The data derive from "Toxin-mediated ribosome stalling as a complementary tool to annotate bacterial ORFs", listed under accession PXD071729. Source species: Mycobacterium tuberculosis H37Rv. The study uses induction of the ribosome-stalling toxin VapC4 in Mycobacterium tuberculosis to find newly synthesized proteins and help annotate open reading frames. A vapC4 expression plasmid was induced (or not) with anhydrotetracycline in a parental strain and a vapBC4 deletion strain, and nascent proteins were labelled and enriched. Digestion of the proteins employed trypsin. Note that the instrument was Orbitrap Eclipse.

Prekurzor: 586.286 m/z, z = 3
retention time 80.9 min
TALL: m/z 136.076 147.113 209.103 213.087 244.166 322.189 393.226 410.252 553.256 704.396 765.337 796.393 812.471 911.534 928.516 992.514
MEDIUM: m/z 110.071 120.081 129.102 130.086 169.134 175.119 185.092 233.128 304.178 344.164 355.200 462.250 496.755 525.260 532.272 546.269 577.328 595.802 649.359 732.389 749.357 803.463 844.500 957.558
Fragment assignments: 110.071 = imm. H, 129.102 = y1-H2O, 130.086 = y1-NH3, 136.076 = imm. Y, 147.113 = y1, 185.092 = int PD-CO, 209.103 = b2, 213.087 = int PD, 244.166 = y2, 304.178 = b3-H2O, 322.189 = b3, 344.164 = int PVM(+15.99), 355.200 = y3-H2O, 393.226 = b4, 496.755 = y8^2+, 525.260 = a5, 553.256 = b5, 649.359 = y5, 732.389 = y6-CH4SO, 749.357 = int PVM(+15.99)YLE, 765.337 = b7, 796.393 = y6, 928.516 = y8-CH4SO, 992.514 = y8
Proposed peptide: HAIAC(+57.02)PDPVM(+15.99)YLEPK
Confidence in the match: near certain, 99%
Monoisotopic mass: 1755.8324 Da
Share of listed intensity explained: 70%
Backbone bonds with an ion: 9 of 14
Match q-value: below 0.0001
Observed mass: 1755.836 Da
Residues whose order the peaks leave open: H1-A2, P6-D7, P8-V9, Y11-E13